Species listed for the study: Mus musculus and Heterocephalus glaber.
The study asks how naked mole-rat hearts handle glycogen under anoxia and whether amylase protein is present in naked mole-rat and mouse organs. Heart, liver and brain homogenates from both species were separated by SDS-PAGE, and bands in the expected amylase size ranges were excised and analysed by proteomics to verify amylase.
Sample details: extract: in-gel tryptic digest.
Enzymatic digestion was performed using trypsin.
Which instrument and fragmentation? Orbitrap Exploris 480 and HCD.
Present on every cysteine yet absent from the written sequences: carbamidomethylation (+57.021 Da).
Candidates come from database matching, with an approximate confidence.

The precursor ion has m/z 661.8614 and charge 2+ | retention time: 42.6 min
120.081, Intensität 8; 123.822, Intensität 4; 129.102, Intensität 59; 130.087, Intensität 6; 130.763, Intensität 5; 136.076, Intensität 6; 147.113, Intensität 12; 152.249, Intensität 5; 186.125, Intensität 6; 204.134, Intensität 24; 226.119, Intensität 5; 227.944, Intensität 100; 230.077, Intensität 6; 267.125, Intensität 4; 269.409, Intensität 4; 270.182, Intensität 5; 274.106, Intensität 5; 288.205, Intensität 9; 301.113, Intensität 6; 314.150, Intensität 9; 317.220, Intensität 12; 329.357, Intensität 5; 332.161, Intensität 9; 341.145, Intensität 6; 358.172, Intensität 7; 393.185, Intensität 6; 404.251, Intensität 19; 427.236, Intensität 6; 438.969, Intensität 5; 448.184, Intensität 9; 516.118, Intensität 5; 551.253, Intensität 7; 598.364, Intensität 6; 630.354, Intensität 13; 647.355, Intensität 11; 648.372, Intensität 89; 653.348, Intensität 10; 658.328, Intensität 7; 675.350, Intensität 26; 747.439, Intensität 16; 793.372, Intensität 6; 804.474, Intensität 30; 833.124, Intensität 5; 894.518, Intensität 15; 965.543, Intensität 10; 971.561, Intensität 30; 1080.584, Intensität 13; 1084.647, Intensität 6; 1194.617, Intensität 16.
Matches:
#1 KNDAFVPFSLGK	0.75
#2 KNDAFVPFSIGK	0.25
Observed mass: 1321.708 Da
Peak assignments for the leading candidate: imm(F) 120.08; y(1)-H2O 129.10; y(1)-NH3 130.09; y(1) 147.11; y(2)-H2O 186.13; y(2) 204.13; b(2)-NH3 226.12; internal ND 230.08; internal NDA 301.11; internal PFS-H2O 314.15; y(3) 317.22; internal PFS 332.16; b(3)-NH3 341.15; b(3) 358.17; y(4) 404.25; internal NDAF 448.18; y(6)-H2O 630.35; a(6) 647.36; y(6) 648.37; p-NH3²⁺ 653.35; b(6)-NH3 658.33; b(6) 675.35; y(7) 747.44; y(8) 894.52; y(9) 965.54; y(10) 1080.58; y(11) 1194.62